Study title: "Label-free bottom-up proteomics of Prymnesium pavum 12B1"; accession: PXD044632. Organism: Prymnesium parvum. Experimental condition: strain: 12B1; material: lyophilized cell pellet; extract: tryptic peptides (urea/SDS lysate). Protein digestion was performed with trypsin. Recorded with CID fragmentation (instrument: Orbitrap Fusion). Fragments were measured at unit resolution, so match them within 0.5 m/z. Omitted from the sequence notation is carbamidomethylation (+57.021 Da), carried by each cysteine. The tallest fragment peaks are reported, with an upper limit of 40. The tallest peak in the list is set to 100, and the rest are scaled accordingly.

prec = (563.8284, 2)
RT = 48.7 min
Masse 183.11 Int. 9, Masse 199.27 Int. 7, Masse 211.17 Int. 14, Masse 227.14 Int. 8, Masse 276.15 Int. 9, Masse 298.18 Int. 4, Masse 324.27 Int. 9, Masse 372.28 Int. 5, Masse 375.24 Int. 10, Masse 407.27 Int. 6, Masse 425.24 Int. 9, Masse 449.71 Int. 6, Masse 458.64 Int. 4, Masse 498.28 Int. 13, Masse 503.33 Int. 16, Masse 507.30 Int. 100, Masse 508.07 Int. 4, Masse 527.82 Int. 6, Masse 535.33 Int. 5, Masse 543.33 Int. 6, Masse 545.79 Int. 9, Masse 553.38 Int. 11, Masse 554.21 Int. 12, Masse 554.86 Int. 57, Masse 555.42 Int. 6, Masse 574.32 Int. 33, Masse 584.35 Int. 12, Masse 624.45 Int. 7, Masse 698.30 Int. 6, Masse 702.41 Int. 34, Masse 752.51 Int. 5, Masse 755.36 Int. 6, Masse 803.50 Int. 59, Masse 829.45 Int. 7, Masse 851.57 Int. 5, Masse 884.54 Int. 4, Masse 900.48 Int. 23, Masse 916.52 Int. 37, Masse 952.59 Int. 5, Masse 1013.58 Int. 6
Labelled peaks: 276.15 (y2); 375.24 (y3); 503.33 (y4); 574.32 (y5); 702.41 (y6); 803.50 (y7); 916.52 (y8); 1013.58 (y9); 507.30 (y9(2+)); 211.17 (b2); 324.27 (b3); 425.24 (b4); 553.38 (b5); 624.45 (b6); 752.51 (b7); 851.57 (b8); 952.59 (b9); 498.28 (y9-18(2+)); 407.27 (b4-18); 535.33 (b5-18); 183.11 (a2); 554.86 (precursor-18(2+))
Putative IDs:
  LPLTQAQVTR 0.99
PTMs: none
Molecular formula: C49H87N15O15
Precursor mass error: -7.4 ppm
Share of listed intensity explained: 77%
Bonds covered: 9 of 9
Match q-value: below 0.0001
Protein match: Propionyl-CoA carboxylase alpha chain, mitochondrial (AB1Y20_020097, A0AB34JU76)
Location: 329-338
Residues the ladder does not order: none